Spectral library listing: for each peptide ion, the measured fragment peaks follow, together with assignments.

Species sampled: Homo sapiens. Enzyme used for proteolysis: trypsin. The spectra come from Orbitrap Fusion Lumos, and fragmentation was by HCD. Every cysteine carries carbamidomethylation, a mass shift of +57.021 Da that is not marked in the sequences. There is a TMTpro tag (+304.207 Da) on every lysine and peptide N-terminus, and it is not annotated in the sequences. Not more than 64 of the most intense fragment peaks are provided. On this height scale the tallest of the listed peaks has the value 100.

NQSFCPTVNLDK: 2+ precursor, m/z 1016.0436
[178.325 36]
[181.097 9] internal PT-H2O
[199.107 9] internal PT
[230.170 59]
[232.176 9]
[233.180 15]
[258.090 7] internal CP
[280.165 9]
[305.214 62] cleaved tag
[341.126 7] internal CPT-H2O
[359.137 10] internal CPT
[388.288 22]
[391.262 14] a1
[395.137 8] internal SFC
[412.218 17] internal PTVN
[419.257 82] b1
[436.284 15]
[450.317 8]
[451.319 99] y1
[458.205 8] internal CPTV
[519.320 19] a2
[525.302 8] internal PTVNL
[547.315 68] b2
[566.346 45] y2
[606.353 25] a3
[616.336 24] b3-H2O
[617.319 9] b3-NH3
[634.347 95] b3
[640.328 10] internal PTVNLD
[679.431 34] y3
[735.409 11]
[753.419 44] a4
[763.404 20] b4-H2O
[776.448 7] y4-NH3
[781.414 83] b4
[793.472 62] y4
[798.438 8]
[850.436 27]
[892.540 18] y5
[896.423 12]
[913.450 73] a5
[924.417 8] b5-NH3
[941.445 100] b5
[993.592 8] y6
[1038.498 8] b6
[1072.625 9] y7-H2O
[1090.640 72] y7
[1095.518 11]
[1111.544 13] a7
[1121.538 13] b7-H2O
[1122.520 12] b7-NH3
[1139.545 31] b7
[1210.616 11] a8
[1220.604 12] b8-H2O
[1233.634 7] y8-NH3
[1238.613 17] b8
[1250.673 18] y8
[1352.656 18] b9
[1484.778 7] y10
[1580.766 12] b11
[1870.939 8]
[1873.943 7]
[1874.945 9]
[1875.968 12]
Chance of being right: 99%

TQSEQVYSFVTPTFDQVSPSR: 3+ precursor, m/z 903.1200
[120.080 37] F immonium
[136.075 35] Y immonium
[171.112 8] internal TP-CO
[175.119 25] y1
[178.319 13]
[178.326 29]
[183.149 10]
[190.053 11]
[199.107 11] internal TP
[201.123 10] internal VT
[207.112 8]
[212.102 9]
[213.086 9]
[217.082 11] internal SE
[226.118 9]
[227.102 9]
[230.170 32]
[232.176 9]
[233.179 20]
[305.214 50] cleaved tag
[323.224 39]
[359.203 13] y3
[366.696 21]
[376.250 10]
[388.288 22]
[390.303 8]
[404.282 8]
[418.298 29]
[439.731 16]
[446.235 14] y4
[450.316 8]
[451.319 100]
[489.264 17]
[522.356 9]
[534.320 22] b2
[564.404 16]
[565.362 8]
[621.352 24] b3
[663.398 12]
[673.362 42] y6
[733.452 9]
[750.393 33] b4
[775.542 9]
[785.424 19]
[790.423 9]
[846.462 12]
[871.503 8]
[878.452 76] b5
[935.456 13] y8
[954.450 9]
[977.519 44] b6
[1133.555 77] y10
[1140.584 14] b7
[1166.604 14]
[1190.570 11]
[1209.605 18] b8-H2O
[1234.603 33] y11
[1333.667 15] y12
[1480.741 9] y13
[1567.766 8] y14
[1643.866 13]
[1644.853 25]
[1647.876 11]
[1648.867 18]
Chance of being right: 99%

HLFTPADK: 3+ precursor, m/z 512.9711
[120.080 20] F immonium
[136.075 5]
[141.102 10] internal PA-CO
[169.097 9] internal PA
[175.118 4]
[181.097 15]
[207.642 8]
[221.640 16] b1++
[230.166 6]
[230.169 6]
[233.179 4]
[264.184 5]
[278.182 21] b2++
[284.123 4] internal PAD
[286.708 4]
[305.214 24] cleaved tag
[323.224 8]
[337.718 15]
[344.718 7]
[351.716 8] b3++
[362.235 6]
[367.721 30] y4++
[388.287 15]
[393.234 20] b4-H2O++
[402.240 3] b4++
[413.240 3]
[413.740 3]
[414.278 15] a1
[418.245 4] y5++
[420.241 4]
[441.269 5]
[442.273 100] b1
[450.316 3]
[451.319 38] y1
[461.303 10]
[480.792 4]
[508.340 4]
[525.298 7]
[527.362 7] a2
[555.357 43] b2
[555.806 5]
[560.869 4]
[564.403 3]
[566.346 42] y2
[590.346 7]
[612.348 4]
[619.372 7] y3-H2O
[637.383 43] y3
[639.340 24]
[649.408 8]
[674.429 7] a3
[688.429 10]
[689.415 6]
[702.424 17] b3
[724.430 3]
[734.435 52] y4
[752.424 14]
[759.445 4]
[775.478 3] a4
[785.461 9] b4-H2O
[803.472 7] b4
[835.482 6] y5
[865.507 3]
[875.474 5]
Chance of being right: 99%

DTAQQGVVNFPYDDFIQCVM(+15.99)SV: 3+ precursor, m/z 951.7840
[120.080 17] F immonium
[166.085 8]
[178.322 18]
[186.087 10] internal QG
[214.118 14] internal VN
[233.128 17] internal PY-CO
[234.122 8] internal NF-CO
[235.074 12] internal M(+15.99)S
[240.097 9]
[247.110 9] internal VM(+15.99)
[257.124 8] internal QQ
[261.122 9] internal PY
[262.118 7] internal NF
[272.069 7]
[285.154 8] internal QGV
[287.661 6]
[289.095 7] internal QC
[296.666 15]
[334.142 16] y3-H2O
[343.142 6]
[352.152 19] y3
[360.695 26]
[361.185 8] internal VNF
[369.209 6]
[371.137 15]
[376.149 32] internal PYD
[378.128 12] internal DDF
[388.164 9] internal QCV
[394.123 7] internal YDD
[407.140 10] internal CVM(+15.99)
[420.240 19] b1
[424.724 29]
[444.722 14]
[451.320 9]
[452.733 7]
[453.235 100]
[491.176 46] internal PYDD
[502.769 9]
[503.274 10] b2-H2O
[521.288 34] b2
[564.329 8] a3
[592.325 73] b3
[609.350 11]
[610.249 23]
[620.233 7]
[621.870 7]
[638.243 33] internal PYDDF
[682.858 18]
[692.388 12] a4
[720.383 91] b4
[721.298 6] y6-H2O
[723.333 11]
[737.406 6]
[751.327 14] internal PYDDFI
[820.445 8] a5
[848.441 35] b5
[879.385 12]
[888.435 13] b6-NH3
[905.462 97] b6
[976.535 20] a7
[1004.529 63] b7
[1103.598 27] b8
[1217.642 21] b9
[1364.711 14] b10
Chance of being right: 99%